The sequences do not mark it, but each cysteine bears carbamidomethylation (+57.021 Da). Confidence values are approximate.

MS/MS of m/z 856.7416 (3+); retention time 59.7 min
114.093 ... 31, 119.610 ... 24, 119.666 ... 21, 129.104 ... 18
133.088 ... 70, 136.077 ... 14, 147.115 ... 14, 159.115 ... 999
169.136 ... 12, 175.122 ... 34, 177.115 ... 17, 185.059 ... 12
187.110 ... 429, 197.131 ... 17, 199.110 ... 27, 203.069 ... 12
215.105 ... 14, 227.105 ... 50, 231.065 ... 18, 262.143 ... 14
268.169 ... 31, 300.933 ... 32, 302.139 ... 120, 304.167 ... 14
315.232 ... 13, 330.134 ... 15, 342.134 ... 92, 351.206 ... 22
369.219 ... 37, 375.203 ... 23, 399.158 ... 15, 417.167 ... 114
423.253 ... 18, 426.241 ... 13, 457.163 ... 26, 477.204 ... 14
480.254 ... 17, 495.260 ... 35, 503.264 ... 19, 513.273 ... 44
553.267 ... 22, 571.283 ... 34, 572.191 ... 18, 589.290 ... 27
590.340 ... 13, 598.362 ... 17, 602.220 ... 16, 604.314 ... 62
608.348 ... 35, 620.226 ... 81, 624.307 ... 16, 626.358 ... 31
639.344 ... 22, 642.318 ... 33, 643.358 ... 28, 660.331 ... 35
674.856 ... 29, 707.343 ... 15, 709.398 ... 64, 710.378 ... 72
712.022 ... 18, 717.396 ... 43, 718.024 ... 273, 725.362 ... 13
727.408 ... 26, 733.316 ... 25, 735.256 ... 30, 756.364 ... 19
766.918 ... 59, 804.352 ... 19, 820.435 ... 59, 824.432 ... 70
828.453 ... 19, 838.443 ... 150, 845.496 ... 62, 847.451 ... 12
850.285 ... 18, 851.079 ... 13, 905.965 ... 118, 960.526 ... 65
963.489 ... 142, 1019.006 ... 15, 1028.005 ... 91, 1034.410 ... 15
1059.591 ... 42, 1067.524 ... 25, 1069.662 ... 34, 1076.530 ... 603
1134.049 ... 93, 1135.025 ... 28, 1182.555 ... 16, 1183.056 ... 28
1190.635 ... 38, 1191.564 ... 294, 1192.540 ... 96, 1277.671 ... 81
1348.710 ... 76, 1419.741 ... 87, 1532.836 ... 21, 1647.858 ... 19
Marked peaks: 159.115: a2, 1076.530: y19++, 187.110: b2, 1191.564: y21++, 963.489: y17++, 302.139: b3, 905.965: y16++, 417.167: b4, 1134.049: y20++, 342.134: int DPE, 1028.005: y18++, 1419.741: y13, 620.226: int PEDYD, 1277.671: y11, 1348.710: y12, 710.378: y13++, 824.432: y15++, 960.526: y8, 604.314: y5, 845.496: y7, 766.918: y14++, 227.105: int PE, 717.396: y6, 1059.591: y9, 1190.635: y10, 175.122: y1, 674.856: y12++, 1183.056: y21-NH3++, 199.110: int PE-CO, 457.163: int DDPE, 1067.524: y19-H2O++, 733.316: int PEDYDI, 375.203: y3, 639.344: y11++, 1532.836: y14, 756.364: y20+++, 1647.858: y15, 503.264: y4, 423.253: y7++, 231.065: int DD, 1182.555: y21-H2O++, 330.134: int VDD, 1019.006: y18-H2O++, 399.158: b4-H2O, 215.105: int VD, 136.077: immonium Y, 304.167: y2, 203.069: int DD-CO
Candidate peptides:
1. SVDDPEDYDIAASMVDKLTQAER, firm, 99%
Mods: none | Chemical formula: C107H170N28O43S | Explained intensity: 72% | Bond coverage: 21 of 22 | Neutral mass: 2567.203 Da | Residues the ladder does not order: S1-V2

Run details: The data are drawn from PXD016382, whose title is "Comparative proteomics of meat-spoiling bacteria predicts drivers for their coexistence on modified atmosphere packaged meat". Proteins were proteolysed with trypsin. Instrument: Q Exactive HF-X (fragmentation by HCD).